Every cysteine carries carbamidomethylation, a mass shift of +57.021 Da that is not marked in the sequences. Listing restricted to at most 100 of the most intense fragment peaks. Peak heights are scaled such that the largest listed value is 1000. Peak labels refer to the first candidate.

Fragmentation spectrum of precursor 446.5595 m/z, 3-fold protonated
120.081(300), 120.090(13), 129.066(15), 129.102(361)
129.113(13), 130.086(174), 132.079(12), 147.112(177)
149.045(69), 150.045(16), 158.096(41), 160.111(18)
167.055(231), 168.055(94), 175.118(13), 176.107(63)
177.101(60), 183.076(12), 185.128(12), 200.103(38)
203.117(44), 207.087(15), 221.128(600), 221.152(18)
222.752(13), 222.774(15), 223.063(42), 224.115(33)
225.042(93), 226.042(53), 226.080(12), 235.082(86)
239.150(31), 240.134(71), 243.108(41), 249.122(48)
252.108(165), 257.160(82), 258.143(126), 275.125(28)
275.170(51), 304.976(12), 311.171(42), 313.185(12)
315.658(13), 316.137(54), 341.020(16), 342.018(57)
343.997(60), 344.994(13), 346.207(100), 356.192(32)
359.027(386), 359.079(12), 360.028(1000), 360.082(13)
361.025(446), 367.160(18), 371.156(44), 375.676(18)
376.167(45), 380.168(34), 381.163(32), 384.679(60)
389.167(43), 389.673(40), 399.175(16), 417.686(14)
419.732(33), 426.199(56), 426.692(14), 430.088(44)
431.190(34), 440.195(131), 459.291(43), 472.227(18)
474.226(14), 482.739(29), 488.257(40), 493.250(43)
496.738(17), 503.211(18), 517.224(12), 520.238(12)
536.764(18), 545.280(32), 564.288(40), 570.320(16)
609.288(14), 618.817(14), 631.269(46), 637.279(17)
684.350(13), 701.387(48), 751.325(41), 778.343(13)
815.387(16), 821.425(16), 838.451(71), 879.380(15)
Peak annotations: {"147.112": "y1 +K", "275.170": "y2 +Q", "346.207": "y3 +A", "459.291": "y4 +L", "701.387": "y6 +NQ", "838.451": "y7 +H", "419.732": "y7++", "488.257": "y8++ +H", "545.280": "y9++ +N", "618.817": "y10++ +F", "249.122": "b2 +TF", "637.279": "b5 +NHH", "751.325": "b6 +N", "376.167": "b6++", "879.380": "b7 +Q", "440.195": "b7++", "496.738": "b8++ +L", "129.102": "y1-H2O", "130.086": "y1-NH3", "257.160": "y2-H2O", "258.143": "y2-NH3", "570.320": "y5-NH3", "821.425": "y7-NH3", "536.764": "y9-NH3++", "367.160": "b6-H2O++", "431.190": "b7-H2O++", "221.128": "a2", "609.288": "a5", "313.185": "int(QLA)", "356.192": "int(NQL)", "380.168": "int(HNQ)", "389.167": "int(NHH)", "399.175": "int(FNH)", "493.250": "int(HNQL)", "503.211": "int(NHHN)", "517.224": "int(HHNQ)", "120.081": "imm. F"}
Proposed sequence: TFNHHNQLAQK 99%
Modified residues: none | Theoretical neutral mass: 1336.6636 Da | Precursor error: -5.2 ppm | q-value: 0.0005 | Taxon: Mus musculus | Order taken from the database: none

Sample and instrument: Sample species: Mus musculus. Sample details: material: male germ cells; fraction: fraction 5. Proteolytic enzyme: trypsin. Acquisition details: instrument Q Exactive HF, fragmentation HCD.